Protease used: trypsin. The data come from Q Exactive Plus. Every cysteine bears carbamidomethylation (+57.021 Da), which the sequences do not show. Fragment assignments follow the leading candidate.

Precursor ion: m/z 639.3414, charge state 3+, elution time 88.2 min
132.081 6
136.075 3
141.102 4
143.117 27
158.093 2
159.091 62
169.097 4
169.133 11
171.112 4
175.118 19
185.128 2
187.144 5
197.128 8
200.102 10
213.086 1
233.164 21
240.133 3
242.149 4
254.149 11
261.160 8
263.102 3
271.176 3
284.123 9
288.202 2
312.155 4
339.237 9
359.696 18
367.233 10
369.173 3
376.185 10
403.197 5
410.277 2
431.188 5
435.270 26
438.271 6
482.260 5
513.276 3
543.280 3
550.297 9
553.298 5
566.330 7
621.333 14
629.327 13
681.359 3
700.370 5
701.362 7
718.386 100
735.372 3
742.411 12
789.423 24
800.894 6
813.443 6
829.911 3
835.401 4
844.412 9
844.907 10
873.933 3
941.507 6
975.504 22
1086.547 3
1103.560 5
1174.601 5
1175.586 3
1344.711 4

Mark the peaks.
175.118 is y1 +R, 288.202 is y2 +L, 435.270 is y3 +F, 550.297 is y4 +D, 621.333 is y5 +A, 718.386 is y6 +P, 359.696 is y6++, 789.423 is y7 +A, 975.504 is y8 +W, 1103.560 is y9 +Q, 1174.601 is y10 +A, 1344.711 is y12 +GL, 261.160 is b2 +IF, 376.185 is b3 +D, 629.327 is b6 +PVG, 742.411 is b7 +L, 813.443 is b8 +A, 941.507 is b9 +Q, 158.093 is y1-NH3, 271.176 is y2-NH3, 700.370 is y6-H2O, 701.362 is y6-NH3, 543.280 is y9-H2O++, 233.164 is a2, 141.102 is int. AP-CO, 143.117 is int. GL-CO, 169.097 is int. AP, 169.133 is int. PV-CO, 171.112 is int. GL, 185.128 is int. LA, 197.128 is int. PV, 200.102 is int. AQ, 213.086 is int. DP, 240.133 is int. APA, 242.149 is int. GLA, 254.149 is int. PVG, 263.102 is int. FD, 284.123 is int. PAD, 312.155 is int. DPV, 367.233 is int. PVGL, 369.173 is int. DPVG, 431.188 is int. PADF, 438.271 is int. PVGLA, 566.330 is int. PVGLAQ, 159.091 is imm W

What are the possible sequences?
{"IFDPVGLAQWAPADFLR": 0.99}

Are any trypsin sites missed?
None were missed.

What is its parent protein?
Fucoxanthin chlorophyll a/c protein, deviant (PHATRDRAFT_48798, B7G8E5), residues 51 to 67.

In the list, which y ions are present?
y1, y2, y3, y4, y5, y6, y7, y8, y9, y10 and y12.